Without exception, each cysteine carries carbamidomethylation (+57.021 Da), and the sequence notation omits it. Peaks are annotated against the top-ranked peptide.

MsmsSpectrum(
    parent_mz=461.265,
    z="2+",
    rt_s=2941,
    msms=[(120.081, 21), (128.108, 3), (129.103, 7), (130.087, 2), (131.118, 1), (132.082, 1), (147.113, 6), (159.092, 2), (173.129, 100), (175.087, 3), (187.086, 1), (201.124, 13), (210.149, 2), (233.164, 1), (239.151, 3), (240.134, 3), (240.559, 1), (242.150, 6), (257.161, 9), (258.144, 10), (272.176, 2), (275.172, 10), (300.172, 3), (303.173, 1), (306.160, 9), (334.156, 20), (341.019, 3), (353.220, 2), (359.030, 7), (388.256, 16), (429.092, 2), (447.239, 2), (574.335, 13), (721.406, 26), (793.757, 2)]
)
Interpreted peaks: y_1 +K (147.113) | y_2 +Q (275.172) | y_3 +L (388.256) | y_4 +W (574.335) | y_5 +F (721.406) | b_2 +SL (201.124) | y_1-H2O (129.103) | y_1-NH3 (130.087) | y_2-H2O (257.161) | y_2-NH3 (258.144) | a_2 (173.129) | internal LQ (242.150) | internal WL-CO (272.176) | internal WL (300.172) | internal FW-CO (306.160) | internal FW (334.156) | internal LFW (447.239) | F immonium (120.081) | W immonium (159.092)
Likeliest peptide: SLFWLQK
Estimated probability: 0.99
Not ruled out: none found
Chemical formula: C46H68N10O10 | Matched intensity: 88% | Source protein: Tetratricopeptide repeat protein 29 (TTC29, Q8NA56) | Location: 102-108 | Species: Homo sapiens | Precursor neutral mass: 920.515 Da | Residues whose order the peaks leave open: S1-L2

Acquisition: The sample under study is from Homo sapiens. Digest: trypsin. Which fragmentation method? HCD.